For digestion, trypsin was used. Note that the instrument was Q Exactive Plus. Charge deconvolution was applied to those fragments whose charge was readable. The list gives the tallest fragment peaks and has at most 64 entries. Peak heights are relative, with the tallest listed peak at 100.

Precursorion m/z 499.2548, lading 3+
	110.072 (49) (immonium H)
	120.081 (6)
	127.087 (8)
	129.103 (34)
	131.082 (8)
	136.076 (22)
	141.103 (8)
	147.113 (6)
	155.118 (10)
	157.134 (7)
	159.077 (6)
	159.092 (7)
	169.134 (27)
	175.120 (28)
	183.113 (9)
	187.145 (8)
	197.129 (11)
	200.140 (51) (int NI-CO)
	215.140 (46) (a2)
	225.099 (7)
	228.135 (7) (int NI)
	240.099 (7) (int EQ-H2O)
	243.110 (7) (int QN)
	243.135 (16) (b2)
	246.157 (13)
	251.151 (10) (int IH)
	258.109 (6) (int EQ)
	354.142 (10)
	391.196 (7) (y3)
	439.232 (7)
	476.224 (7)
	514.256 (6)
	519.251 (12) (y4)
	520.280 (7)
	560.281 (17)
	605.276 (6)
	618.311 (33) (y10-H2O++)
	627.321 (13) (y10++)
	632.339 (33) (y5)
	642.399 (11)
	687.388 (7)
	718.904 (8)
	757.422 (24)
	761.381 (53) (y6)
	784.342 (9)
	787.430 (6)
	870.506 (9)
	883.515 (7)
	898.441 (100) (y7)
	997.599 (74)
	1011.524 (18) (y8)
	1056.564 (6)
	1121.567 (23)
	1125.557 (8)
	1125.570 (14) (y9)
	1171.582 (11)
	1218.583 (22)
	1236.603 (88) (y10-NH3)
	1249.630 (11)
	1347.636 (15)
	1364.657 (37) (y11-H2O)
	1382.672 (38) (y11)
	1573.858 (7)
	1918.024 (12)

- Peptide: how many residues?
  Length: 12 residues.

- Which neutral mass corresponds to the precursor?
  1494.743 Da, the result of (m/z minus 1.00728) times 3.

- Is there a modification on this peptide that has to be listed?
  No.

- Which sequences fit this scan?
  1. LEQNIHELQTRD	very high, 99%

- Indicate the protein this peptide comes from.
  Transcriptional regulator SlyA (slyA, A0A7H8UHM2), residues 135 to 146.

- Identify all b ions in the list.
  b2.

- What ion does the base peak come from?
  The ion y7 accounts for m/z 898.441: the last 7 residues (HELQTRD), charge 1+.

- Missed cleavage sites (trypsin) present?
  Missed after R11; count 1.